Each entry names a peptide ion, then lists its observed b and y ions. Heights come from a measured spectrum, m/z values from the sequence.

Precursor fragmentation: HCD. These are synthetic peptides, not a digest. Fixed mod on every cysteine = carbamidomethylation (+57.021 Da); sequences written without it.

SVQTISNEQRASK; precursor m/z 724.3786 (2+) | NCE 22
147.113 190 y1
187.108 130 b2
234.145 120 y2
305.182 150 y3
315.166 230 b3
416.214 260 b4
529.298 170 b5
567.299 200 y10 2+
589.342 200 y5
616.330 130 b6
631.328 999 y11 2+
651.326 140 b12 2+
832.427 160 y7
919.459 869 y8
1032.543 140 y9
1133.591 220 y10
1214.612 120 b11
1301.644 240 b12

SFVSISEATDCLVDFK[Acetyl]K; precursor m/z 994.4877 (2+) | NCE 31
147.113 100 y1
235.108 999 b2
317.218 400 y2
334.176 350 b3
421.208 240 b4
464.287 390 y3
579.314 789 y4
678.382 260 y5
791.466 230 y6
951.497 310 y7
1066.524 280 y8
1167.571 480 y9
1238.609 609 y10
1367.651 270 y11
1454.683 969 y12
1654.799 220 y14

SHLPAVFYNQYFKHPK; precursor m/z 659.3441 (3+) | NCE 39
147.113 260 y1
225.098 999 b2
244.166 320 y2
303.174 20 b6 2+
338.182 420 b3
381.224 110 y3
506.272 80 b5
509.319 40 y4
579.291 20 b10 2+
605.341 90 b6
656.388 30 y5
752.409 70 b7
819.451 50 y6
947.510 40 y7
1061.553 40 y8
1224.616 40 y9
1371.684 30 y10

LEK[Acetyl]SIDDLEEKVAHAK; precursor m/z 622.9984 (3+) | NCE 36
147.113 889 y1
218.150 779 y2
243.134 929 b2
355.209 759 y3
413.239 539 b3
426.246 919 y4
512.793 230 y9 2+
525.314 709 y5
570.306 549 y10 2+
627.820 759 y11 2+
653.409 719 y6
684.362 619 y12 2+
721.375 170 b12 2+
727.878 999 y13 2+
728.383 699 b6
782.452 679 y7
812.931 629 y14 2+
843.409 140 b7
911.495 989 y8
1024.579 200 y9
1139.605 460 y10
1254.632 899 y11
1454.749 180 y13

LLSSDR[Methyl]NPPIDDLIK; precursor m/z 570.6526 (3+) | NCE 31
147.113 70 y1
227.175 110 b2
260.197 50 y2
373.281 30 y3
455.766 40 y8 2+
488.308 50 y4
597.846 40 y10 2+
603.335 20 y5
655.359 20 y11 2+
669.338 20 b12 2+
698.875 60 y12 2+
716.419 10 y6
742.391 999 y13 2+
798.933 220 y14 2+
800.426 50 b7
813.472 50 y7
910.524 40 y8
1337.670 50 b12

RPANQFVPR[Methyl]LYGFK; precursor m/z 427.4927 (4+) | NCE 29
147.113 150 y1
220.124 50 b4 2+
254.161 180 b2
284.154 30 b5 2+
294.181 40 y2
298.845 20 y7 3+
325.198 200 b3
351.203 40 y3
357.688 10 b6 2+
439.241 230 b4
447.763 999 y7 2+
497.298 360 y8 2+
514.266 10 y4
567.300 330 b5
570.832 270 y9 2+
627.350 30 y5
634.861 10 y10 2+
714.368 80 b6
894.520 150 y7

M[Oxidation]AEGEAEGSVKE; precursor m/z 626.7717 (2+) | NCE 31
148.060 90 y1
219.080 939 b2
276.155 549 y2
348.122 619 b3
375.224 120 y3
405.144 70 b4
462.256 80 y4
517.735 30 y10 2+
519.277 370 y5
534.186 110 b5
605.224 60 b6
648.320 260 y6
719.357 480 y7
734.266 60 b7
791.288 30 b8
848.400 140 y8
878.320 40 b9
905.421 999 y9
1034.464 709 y10
1105.483 210 b11

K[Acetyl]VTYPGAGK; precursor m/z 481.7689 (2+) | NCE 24
147.113 20 y1
204.134 40 y2
270.181 330 b2
275.171 10 y3
332.193 20 y4
371.229 100 b3
429.246 370 y5
534.292 30 b4
592.309 120 y6
693.357 999 y7
759.404 10 b7
792.425 110 y8